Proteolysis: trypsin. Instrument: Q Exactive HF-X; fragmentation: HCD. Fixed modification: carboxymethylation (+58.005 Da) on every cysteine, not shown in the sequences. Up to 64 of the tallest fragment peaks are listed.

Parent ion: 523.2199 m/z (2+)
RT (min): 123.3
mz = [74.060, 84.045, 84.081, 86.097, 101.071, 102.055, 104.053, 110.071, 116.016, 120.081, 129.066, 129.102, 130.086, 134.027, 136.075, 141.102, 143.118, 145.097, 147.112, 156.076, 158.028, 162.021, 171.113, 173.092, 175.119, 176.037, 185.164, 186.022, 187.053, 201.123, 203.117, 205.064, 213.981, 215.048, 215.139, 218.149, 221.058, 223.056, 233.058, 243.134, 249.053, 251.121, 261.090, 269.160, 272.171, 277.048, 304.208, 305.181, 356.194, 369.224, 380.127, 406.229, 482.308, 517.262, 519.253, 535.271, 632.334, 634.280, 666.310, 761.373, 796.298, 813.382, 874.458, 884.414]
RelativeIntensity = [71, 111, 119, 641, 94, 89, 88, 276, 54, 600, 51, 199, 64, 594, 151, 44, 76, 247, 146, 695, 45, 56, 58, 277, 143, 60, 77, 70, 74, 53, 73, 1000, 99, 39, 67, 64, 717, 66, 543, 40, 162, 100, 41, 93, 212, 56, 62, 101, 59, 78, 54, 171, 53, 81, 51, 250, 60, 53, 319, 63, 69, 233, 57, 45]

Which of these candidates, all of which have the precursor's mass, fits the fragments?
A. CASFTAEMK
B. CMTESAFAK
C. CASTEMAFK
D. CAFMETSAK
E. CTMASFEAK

D - CAFMETSAK.

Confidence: 99%
Marked peaks: 74.060 imm. T, 84.045 imm. E-H2O, 84.081 imm. K-NH3, 102.055 imm. E, 104.053 imm. M, 120.081 imm. F, 129.102 y1-H2O, 130.086 y1-NH3, 134.027 a1, 147.112 y1, 201.123 y2-NH3, 205.064 a2, 215.048 b2-H2O, 218.149 y2, 233.058 b2, 261.090 int. ME, 305.181 y3, 380.127 b3, 406.229 y4, 517.262 y5-H2O, 535.271 y5, 666.310 y6, 813.382 y7, 884.414 y8